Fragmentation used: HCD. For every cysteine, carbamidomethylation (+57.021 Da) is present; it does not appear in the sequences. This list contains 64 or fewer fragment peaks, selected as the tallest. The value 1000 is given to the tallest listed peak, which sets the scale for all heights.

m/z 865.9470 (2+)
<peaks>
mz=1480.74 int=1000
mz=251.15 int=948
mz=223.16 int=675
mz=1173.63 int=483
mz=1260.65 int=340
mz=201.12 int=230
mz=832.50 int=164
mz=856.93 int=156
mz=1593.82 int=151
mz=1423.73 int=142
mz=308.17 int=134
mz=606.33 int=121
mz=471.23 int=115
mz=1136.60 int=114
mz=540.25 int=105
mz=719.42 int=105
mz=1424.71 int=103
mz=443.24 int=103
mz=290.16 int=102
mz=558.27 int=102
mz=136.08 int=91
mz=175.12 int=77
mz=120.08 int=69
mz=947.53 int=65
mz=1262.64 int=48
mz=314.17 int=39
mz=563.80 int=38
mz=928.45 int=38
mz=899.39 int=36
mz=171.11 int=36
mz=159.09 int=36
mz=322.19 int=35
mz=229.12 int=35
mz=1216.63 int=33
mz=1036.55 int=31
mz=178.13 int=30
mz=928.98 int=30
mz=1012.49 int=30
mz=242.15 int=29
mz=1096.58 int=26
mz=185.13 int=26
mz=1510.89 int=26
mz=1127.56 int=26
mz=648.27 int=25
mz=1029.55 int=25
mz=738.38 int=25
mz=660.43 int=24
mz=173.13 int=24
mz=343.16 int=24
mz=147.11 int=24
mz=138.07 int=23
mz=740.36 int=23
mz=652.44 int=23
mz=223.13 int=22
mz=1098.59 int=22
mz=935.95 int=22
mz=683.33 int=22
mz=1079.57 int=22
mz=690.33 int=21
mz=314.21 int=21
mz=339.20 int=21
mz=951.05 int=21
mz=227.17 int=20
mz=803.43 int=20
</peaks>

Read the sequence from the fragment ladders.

Precursor neutral mass is 1729.879 Da (m/z 865.9470, charge state 2+).

y series, read from the C-terminus, beginning at water plus a proton (19.018):
y1 175.12: +156.10 = R
y2 322.19: +147.07 = F
y ion 606.33: +284.14 = maybe F + H, or Q + R; order not shown
y ion 719.42: +113.09 = L/I
y ion 832.50: +113.08 = L/I
y ion 947.53: +115.03 = D
y ion 1173.63: +226.10 = maybe E + P; order not shown
y ion 1260.65: +87.02 = S
y ion 1480.74: +220.09 = maybe G + Y; order not shown
y ion 1593.82: +113.08 = L/I
The last y ion falls 137.07 short of MH+, which corresponds to H

b series from the N-terminal end, starting value H+ (1.007):
b2 251.15: +250.14 = maybe H + L/I; order not shown
b3 308.17: +57.02 = G
b4 471.23: +163.06 = Y
b5 558.27: +87.04 = S
b ion 899.39: +341.12 = an unassigned stretch

Reading, N- to C-terminus: HLGYS<226.10>DLL<284.14>FR (unresolved stretches are given as masses). L stands for leucine or isoleucine, which have the same mass.

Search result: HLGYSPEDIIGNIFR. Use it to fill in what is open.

226.10: PE, 226.095 by calculation
284.14: GNI, 284.148 by calculation
Whole peptide: calculated 1729.879 Da, measured 1729.879.

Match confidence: 99%
Matched peaks: 120.08 is imm F | 136.08 is imm Y | 171.11 is internal LG | 175.12 is y1 | 201.12 is internal DI-CO | 223.16 is a2 | 227.17 is internal II | 229.12 is internal DI | 251.15 is b2 | 290.16 is b3-H2O | 308.17 is b3 | 322.19 is y2 | 443.24 is a4 | 471.23 is b4 | 540.25 is b5-H2O | 558.27 is b5 | 606.33 is y5 | 719.42 is y6 | 832.50 is y7 | 856.93 is prec-H2O++ | 899.39 is b8 | 947.53 is y8 | 1173.63 is y10 | 1260.65 is y11 | 1480.74 is y13 | 1593.82 is y14